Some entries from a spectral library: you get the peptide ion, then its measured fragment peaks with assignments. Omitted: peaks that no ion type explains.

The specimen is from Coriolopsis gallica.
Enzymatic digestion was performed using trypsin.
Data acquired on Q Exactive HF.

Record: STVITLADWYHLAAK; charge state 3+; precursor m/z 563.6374
129.1025 26 y1-H2O
130.0868 18 y1-NH3
136.0758 10 imm(Y)
147.1132 32 y1
159.0918 29 imm(W)
161.0922 56 a2
171.0769 51 b2-H2O
189.0872 61 b2
201.1221 37 y2-NH3
218.1493 22 y2
268.1664 9 int. TLA-H2O
270.1455 100 b3-H2O
286.1751 15 int. TLA
288.1545 16 b3
289.1864 24 y3
296.1959 19 int. TVI-H2O
300.1523 9 int. LAD
314.2074 17 int. TVI
393.2231 9 int. HLAA
401.2048 13 int. TLAD
402.2729 24 y4
414.2113 8 int. YHL
444.7364 13 y7^2+
502.2542 18 y8^2+
537.7733 24 y9^2+
539.3331 45 y5
540.3295 14 y5 iso1
602.2353 17 int. DWYH
702.3911 34 y6
888.4755 38 y7
1003.4929 41 y8
1074.5380 68 y9
1187.6276 17 y10
1288.6605 14 y11
Probability correct: 99%

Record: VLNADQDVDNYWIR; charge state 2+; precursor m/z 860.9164
136.0757 23 imm(Y)
158.0920 26 y1-NH3
159.0921 10 imm(W)
175.1191 53 y1
185.1648 100 a2
186.0870 36 int. NA
213.1590 39 b2
228.1337 22 int. LN
288.2001 12 y2
299.1696 15 int. LNA
327.2010 33 b3
474.2808 29 y3
637.3328 12 y4
751.3836 52 y5
866.4121 56 y6
965.4855 53 y7
1080.5166 55 y8
1191.5448 16 y9-NH3
1192.5499 23 y9-NH3 iso1
1208.5702 37 y9
1323.5941 58 y10
1394.6406 25 y11
1395.6334 27 y11 iso1
1508.6650 31 y12
1509.6877 26 y12 iso1
Probability correct: 99%